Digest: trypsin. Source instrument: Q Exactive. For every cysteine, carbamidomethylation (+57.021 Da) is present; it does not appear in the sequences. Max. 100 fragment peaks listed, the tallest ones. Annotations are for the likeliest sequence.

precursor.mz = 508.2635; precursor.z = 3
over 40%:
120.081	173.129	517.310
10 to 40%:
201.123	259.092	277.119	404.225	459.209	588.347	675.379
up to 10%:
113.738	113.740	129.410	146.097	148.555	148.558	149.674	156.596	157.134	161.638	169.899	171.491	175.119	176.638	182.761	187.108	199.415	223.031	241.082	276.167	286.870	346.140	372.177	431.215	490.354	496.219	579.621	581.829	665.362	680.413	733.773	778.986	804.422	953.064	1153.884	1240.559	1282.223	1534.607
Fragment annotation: y1 175.119; y2 276.167; y3 404.225; y4 517.310; y5 588.347; y6 675.379; y7 804.422; b2 201.123; b4 459.209; a2 173.129; a4 431.215; internal EE-H2O 241.082; internal EE 259.092; internal FE 277.119; internal LEE 372.177; imm. F 120.081
First choice: SLEEIFESAIQTR - 99%
Formula: C66H107N17O24 | Calculated monoisotopic mass: 1521.7675 Da | Bonds covered: 9 of 12 | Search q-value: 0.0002 | Measured neutral mass: 1521.769 Da